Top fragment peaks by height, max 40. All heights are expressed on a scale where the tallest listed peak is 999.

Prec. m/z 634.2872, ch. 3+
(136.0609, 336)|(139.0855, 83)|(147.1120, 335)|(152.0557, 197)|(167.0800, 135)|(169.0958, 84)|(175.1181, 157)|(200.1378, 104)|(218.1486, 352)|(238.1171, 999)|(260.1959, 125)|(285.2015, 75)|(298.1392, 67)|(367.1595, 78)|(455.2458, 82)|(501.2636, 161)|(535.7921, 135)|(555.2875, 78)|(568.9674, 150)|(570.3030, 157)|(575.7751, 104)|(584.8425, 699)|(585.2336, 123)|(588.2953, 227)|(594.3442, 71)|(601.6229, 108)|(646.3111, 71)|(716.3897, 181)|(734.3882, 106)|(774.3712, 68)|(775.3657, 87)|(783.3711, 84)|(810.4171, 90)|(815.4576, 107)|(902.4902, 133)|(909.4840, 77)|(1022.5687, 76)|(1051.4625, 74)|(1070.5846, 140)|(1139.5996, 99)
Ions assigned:
m/z 147.1120: y1 +K
m/z 218.1486: y2 +A
m/z 501.2636: y5 +PGE
m/z 588.2953: y6 +S
m/z 716.3897: y7 +K
m/z 815.4576: y8 +V
m/z 902.4902: y9 +S
m/z 1070.5846: y11 +PA
m/z 535.7921: y11++
m/z 783.3711: y15++
m/z 200.1378: y2-H2O
m/z 1139.5996: y12-H3PO4
m/z 570.3030: y12-H3PO4++
m/z 734.3882: y15-H3PO4++
m/z 774.3712: y15-H2O++
m/z 167.0800: b2-H3PO4
m/z 238.1171: b3-H3PO4
m/z 367.1595: b4-H3PO4
m/z 601.6229: precursor-H3PO4+++
m/z 169.0958: PA internal
m/z 298.1392: PAE internal
Sequences that fit: {"S(ph)PAEAKS(ph)PASVKSPGEAK": "confident, 99%"}
Mods: phosphorylation on S1 and phosphorylation on S7
Precursor mass error: +0.9 ppm
Share of listed intensity explained: 58%
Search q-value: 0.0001
Organism: Rattus norvegicus
Order not shown by the fragments: S1-A3, E4-S7, P8-A9, P14-E16

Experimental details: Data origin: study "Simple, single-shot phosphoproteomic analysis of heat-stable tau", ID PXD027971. Organisms in this study: Macaca mulatta and Rattus norvegicus. Protease for the digest: trypsin. The mass spectrometer was Q Exactive.